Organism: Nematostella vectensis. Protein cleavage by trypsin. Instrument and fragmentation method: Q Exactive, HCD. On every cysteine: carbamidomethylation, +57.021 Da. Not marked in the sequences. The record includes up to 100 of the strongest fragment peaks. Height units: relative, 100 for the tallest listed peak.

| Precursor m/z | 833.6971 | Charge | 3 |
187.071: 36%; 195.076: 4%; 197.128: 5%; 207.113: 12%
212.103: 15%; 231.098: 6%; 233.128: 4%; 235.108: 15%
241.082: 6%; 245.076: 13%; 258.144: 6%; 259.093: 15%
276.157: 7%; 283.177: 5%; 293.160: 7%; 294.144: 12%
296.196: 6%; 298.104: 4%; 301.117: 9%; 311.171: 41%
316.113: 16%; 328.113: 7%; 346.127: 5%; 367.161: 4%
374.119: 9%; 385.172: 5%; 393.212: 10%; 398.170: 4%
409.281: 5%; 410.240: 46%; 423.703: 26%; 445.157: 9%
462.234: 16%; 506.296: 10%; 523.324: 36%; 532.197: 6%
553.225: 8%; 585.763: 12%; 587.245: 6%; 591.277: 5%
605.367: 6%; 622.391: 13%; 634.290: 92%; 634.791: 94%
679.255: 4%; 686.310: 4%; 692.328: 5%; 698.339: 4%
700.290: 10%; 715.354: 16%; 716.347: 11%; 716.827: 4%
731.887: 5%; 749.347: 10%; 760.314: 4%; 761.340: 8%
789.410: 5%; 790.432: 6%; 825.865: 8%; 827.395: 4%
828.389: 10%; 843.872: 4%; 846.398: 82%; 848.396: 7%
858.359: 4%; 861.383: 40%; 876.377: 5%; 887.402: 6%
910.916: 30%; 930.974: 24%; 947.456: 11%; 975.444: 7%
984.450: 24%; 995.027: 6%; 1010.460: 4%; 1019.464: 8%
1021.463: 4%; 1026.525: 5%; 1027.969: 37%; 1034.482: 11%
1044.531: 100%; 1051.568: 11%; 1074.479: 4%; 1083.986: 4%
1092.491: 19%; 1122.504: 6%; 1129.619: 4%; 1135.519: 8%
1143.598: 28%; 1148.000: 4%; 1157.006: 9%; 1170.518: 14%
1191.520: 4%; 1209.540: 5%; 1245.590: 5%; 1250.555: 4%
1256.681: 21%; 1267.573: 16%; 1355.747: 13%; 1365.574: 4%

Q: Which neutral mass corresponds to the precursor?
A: 2498.069 Da, the result of (m/z minus 1.00728) times 3.

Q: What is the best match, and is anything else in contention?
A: ADEESFVAERDDTSTPGTEWEK, probability 99%

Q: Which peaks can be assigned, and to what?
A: 187.071 is b2 | 258.144 is y2-H2O | 276.157 is y2 | 298.104 is b3-H2O | 316.113 is b3 | 328.113 is int(EES-H2O) | 346.127 is int(EES) | 374.119 is int(DEE) | 385.172 is int(PGTE) | 423.703 is y7++ | 445.157 is b4 | 462.234 is y3 | 591.277 is y4 | 679.255 is b6 | 692.328 is y5 | 700.290 is int(PGTEWE) | 749.347 is y6 | 760.314 is b7-H2O | 761.340 is y13++ | 825.865 is y14++ | 828.389 is y7-H2O | 846.398 is y7 | 861.383 is y15++ | 910.916 is y16++ | 947.456 is y8 | 975.444 is y17-H2O++ | 984.450 is y17++ | 1019.464 is y18-NH3++ | 1027.969 is y18++ | 1034.482 is y9 | 1083.986 is y19-NH3++ | 1092.491 is y19++ | 1135.519 is y10 | 1148.000 is y20-H2O++ | 1157.006 is y20++ | 1250.555 is y11 | 1365.574 is y12
Probably mixed in: SFYPPGEGDGPMGPTR/2 at m/z 832.87, with 235.108 is b2 | 398.170 is b3 | 715.354 is y7 | 887.402 is y9 | 1170.518 is y12 | 1267.573 is y13